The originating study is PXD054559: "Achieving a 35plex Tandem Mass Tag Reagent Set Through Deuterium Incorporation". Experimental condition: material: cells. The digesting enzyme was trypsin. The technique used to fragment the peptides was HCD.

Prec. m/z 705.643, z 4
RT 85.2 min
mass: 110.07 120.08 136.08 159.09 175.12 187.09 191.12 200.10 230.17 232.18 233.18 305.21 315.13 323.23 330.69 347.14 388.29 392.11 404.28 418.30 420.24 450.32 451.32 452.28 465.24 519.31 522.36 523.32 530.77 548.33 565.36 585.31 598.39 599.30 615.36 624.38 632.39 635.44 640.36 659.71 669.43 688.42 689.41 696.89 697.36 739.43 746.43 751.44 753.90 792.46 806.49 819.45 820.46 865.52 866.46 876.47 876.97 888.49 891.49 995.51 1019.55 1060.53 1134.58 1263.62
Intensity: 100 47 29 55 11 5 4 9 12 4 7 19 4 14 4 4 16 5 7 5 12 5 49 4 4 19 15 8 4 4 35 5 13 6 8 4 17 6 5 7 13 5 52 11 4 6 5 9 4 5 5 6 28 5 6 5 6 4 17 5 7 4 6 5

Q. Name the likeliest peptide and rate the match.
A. [+304.2071]-FAHIDGDHLTLLNVYHAFK[+304.2071]
Probability correct: 0.99

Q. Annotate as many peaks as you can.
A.
| m/z | ion |
|---|---|
| 110.07 | imm H |
| 451.32 | y1 |
| 120.08 | imm F |
| 136.08 | imm Y |
| 305.21 | whole tag |
| 669.43 | y3 |
| 598.39 | y2 |
| 523.32 | b2 |
| 599.30 | b8^2+ |
| 876.97 | b13^2+ iso1 |
| 819.45 | b12^2+ |
| 806.49 | y4 |
| 746.43 | y10-H2O^2+ |
| 876.47 | b13^2+ |
| 452.28 | b1 |
| 697.36 | b10-H2O^2+ |
| 1060.53 | b7 |
| 330.69 | b3^2+ |
| 888.49 | b5 |
| 530.77 | b7^2+ |
| 753.90 | b11-H2O^2+ |

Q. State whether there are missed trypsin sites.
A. Count: 0.

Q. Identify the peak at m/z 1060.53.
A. Ion: b7. m/z: 1060.53. Corresponds to the first 7 residues (FAHIDGD), charge 1+.

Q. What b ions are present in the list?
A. b1, b2, b3, b5, b7, b8, b12 and b13.